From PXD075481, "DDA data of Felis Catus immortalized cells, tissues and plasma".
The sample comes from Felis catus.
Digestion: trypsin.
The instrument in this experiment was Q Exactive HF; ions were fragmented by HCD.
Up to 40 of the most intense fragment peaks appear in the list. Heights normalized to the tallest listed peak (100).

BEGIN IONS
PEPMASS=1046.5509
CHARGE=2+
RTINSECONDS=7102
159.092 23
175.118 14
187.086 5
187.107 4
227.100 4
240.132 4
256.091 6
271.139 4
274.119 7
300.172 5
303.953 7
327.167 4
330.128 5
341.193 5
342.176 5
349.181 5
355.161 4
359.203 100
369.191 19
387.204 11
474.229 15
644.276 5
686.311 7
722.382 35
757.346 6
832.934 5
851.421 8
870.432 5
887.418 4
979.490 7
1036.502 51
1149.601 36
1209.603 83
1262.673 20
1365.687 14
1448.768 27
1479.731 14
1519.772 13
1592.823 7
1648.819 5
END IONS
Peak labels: 175.118 y1 +R; 359.203 y3 +PS; 474.229 y4 +D; 686.311 y6 +PD; 757.346 y7 +A; 870.432 y8 +I; 1209.603 y11 +PIE; 1365.687 y13 +GV; 1479.731 y14 +N; 1592.823 y15 +L; 387.204 b3 +ISW; 341.193 y3-H2O; 342.176 y3-NH3; 369.191 b3-H2O; 271.139 internal NGV; 274.119 internal SW; 300.172 internal WL; 159.092 immonium W
Best match: ISWLLNGVPIEIAPDDPSR
Conf.: very high, 99%
Competing matches: n/a
Modified residues: none
Mass error: -6.1 ppm
Share of listed intensity explained: 57%
Bonds covered: 11 of 18
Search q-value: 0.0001
Protein match: Neuronal cell adhesion molecule (NRCAM, A0ABI7X4R3)
Protein positions: 392-410
Taxon: Felis catus
Probably mixed in: DASVAEAWLLGQEPYLSSR/2 at m/z 1046.53, with 349.181 y3; 722.382 y6; 851.421 y7; 1036.502 y9; 1262.673 y11; 1648.819 y14